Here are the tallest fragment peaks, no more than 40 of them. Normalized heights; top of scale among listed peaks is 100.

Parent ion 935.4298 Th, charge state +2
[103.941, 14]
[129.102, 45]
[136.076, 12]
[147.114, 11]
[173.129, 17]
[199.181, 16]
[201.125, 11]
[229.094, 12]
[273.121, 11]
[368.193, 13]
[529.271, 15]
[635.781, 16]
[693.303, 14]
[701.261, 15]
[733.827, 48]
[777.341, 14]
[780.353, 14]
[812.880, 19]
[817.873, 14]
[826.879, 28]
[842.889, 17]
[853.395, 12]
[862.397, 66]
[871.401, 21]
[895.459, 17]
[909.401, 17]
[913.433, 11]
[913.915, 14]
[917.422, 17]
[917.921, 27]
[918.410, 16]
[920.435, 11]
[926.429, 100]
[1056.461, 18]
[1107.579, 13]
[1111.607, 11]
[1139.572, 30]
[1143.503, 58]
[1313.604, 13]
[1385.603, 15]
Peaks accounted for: 173.129 int(SL-CO) | 201.125 int(SL) | 273.121 b3 | 368.193 b4-H2O | 635.781 y12²⁺ | 693.303 y13²⁺ | 733.827 b14²⁺ | 777.341 b15²⁺ | 817.873 b16-H2O²⁺ | 826.879 b16²⁺ | 842.889 y16²⁺ | 853.395 b17-H2O²⁺ | 862.397 b17²⁺ | 926.429 precursor-H2O²⁺ | 1385.603 y13
Rank 1: GQSLVDNTAKEVADSVAQ plus a calcium ion in place of two protons (+37.947 Da), site not determined, probability 0.40

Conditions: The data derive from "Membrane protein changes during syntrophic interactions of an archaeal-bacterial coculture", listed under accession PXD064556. Organisms in this study: Nitratidesulfovibrio vulgaris str. Hildenborough and Methanococcus maripaludis S2. Digestion protease: trypsin. Measured on Orbitrap Exploris 480 (HCD).